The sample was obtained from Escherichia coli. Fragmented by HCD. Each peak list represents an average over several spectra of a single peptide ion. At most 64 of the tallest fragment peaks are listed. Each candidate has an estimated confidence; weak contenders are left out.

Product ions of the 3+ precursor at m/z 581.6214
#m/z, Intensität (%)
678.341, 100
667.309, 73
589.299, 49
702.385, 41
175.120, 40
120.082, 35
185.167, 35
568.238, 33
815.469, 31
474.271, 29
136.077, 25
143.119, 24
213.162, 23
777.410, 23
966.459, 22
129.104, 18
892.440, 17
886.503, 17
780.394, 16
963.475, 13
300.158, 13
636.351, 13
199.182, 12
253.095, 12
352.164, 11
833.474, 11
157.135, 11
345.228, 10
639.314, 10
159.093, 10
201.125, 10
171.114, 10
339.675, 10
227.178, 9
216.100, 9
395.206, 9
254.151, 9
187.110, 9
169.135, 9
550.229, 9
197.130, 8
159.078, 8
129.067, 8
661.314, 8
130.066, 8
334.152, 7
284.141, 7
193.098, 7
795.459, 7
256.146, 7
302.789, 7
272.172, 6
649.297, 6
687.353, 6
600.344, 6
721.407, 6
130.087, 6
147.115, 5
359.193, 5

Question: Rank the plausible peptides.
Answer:
1) HDVSEVIADVPWGYR (confidence 99%)

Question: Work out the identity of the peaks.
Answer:
- 136.08: Y immonium
- 159.09: W immonium
- 169.14: int(VP-CO)
- 175.12: y1
- 185.17: int(VI-CO)
- 187.11: int(VS)
- 197.13: int(VP)
- 213.16: int(VI)
- 253.10: b2
- 256.15: int(PW-CO)
- 284.14: int(PW)
- 300.16: int(IAD)
- 339.68: y5(2+)
- 352.16: b3
- 395.21: y3
- 550.23: b5-H2O
- 568.24: b5
- 639.31: a6
- 649.30: b6-H2O
- 661.31: y5-NH3
- 667.31: b6
- 678.34: y5
- 687.35: y12-H2O(2+)
- 777.41: y6
- 780.39: b7
- 892.44: y7
- 963.48: y8
- 966.46: b9

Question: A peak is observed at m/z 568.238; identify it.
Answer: m/z 568.238 represents b5, namely the first 5 residues (HDVSE), charge 1+.

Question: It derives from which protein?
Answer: 23S rRNA (uracil(1939)-C(5))-methyltransferase RlmD (rlmD, P55135), residues 114 to 128.